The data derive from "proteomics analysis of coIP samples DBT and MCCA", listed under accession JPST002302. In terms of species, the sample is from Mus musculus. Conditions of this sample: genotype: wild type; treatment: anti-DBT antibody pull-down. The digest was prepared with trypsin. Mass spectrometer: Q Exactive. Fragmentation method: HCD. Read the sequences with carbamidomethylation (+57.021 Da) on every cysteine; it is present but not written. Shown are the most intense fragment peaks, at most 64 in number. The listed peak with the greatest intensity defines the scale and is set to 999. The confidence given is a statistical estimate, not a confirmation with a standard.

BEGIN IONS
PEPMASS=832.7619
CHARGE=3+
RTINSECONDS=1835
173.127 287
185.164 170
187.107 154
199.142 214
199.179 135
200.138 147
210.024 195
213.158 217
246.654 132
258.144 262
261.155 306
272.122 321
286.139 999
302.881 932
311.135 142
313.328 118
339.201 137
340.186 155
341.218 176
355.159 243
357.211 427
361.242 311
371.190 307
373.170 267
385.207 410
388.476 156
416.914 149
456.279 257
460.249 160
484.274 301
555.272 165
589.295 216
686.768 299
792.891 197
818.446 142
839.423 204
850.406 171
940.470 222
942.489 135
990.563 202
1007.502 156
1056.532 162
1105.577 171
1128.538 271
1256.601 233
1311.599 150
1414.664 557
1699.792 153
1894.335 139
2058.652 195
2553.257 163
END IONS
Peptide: IGDVVLSIDGISAQGMTHLEAQNK
ID confidence: 99%
Not ruled out: -
Modified residues: none
Molecular formula: C106H178N30O37S
Theoretical neutral mass: 2495.2690 Da
Cleavages seen: 13 of 23
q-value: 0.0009
Protein: PDZ and LIM domain protein 5 (Pdlim5, Q8CI51)
Observed mass: 2495.264 Da
Annotated peaks: {"a3": 258.144, "y2": 261.155, "internal GDV": 272.122, "b3": 286.139, "a4": 357.211, "internal GDVV": 371.190, "internal SIDG": 373.170, "b4": 385.207, "a5": 456.279, "y4": 460.249, "b5": 484.274, "y5": 589.295, "y15²⁺": 792.891, "y7": 839.423, "y16²⁺": 850.406, "y8": 940.470, "y20²⁺": 1056.532, "y10": 1128.538, "y11": 1256.601, "y13": 1414.664, "y16": 1699.792}